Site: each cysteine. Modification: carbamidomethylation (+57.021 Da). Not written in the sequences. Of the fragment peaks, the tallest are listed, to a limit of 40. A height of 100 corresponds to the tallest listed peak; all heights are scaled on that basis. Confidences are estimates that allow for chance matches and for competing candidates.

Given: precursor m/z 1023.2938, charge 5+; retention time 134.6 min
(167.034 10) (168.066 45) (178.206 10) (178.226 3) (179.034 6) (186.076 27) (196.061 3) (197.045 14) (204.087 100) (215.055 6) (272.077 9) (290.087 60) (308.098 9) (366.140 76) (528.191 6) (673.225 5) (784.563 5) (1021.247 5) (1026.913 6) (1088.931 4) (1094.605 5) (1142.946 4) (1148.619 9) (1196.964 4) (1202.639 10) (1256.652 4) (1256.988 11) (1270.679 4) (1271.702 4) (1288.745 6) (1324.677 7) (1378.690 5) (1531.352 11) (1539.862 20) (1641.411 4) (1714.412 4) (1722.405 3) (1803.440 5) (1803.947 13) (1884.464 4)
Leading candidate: none found

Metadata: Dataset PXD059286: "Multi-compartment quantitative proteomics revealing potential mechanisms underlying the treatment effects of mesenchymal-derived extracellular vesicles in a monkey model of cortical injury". The sample was sourced from Macaca mulatta. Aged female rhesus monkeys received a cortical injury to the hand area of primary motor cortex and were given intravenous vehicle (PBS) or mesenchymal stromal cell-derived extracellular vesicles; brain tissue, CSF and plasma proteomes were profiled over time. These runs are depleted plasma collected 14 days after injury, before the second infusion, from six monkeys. Conditions of this sample: material: depleted plasma; health: cortical injury of primary motor cortex; time: 14 days after injury (before second infusion). The peptides come from proteins digested with trypsin. Mass spectrometer: Orbitrap Fusion Lumos. Fragmentation method: HCD.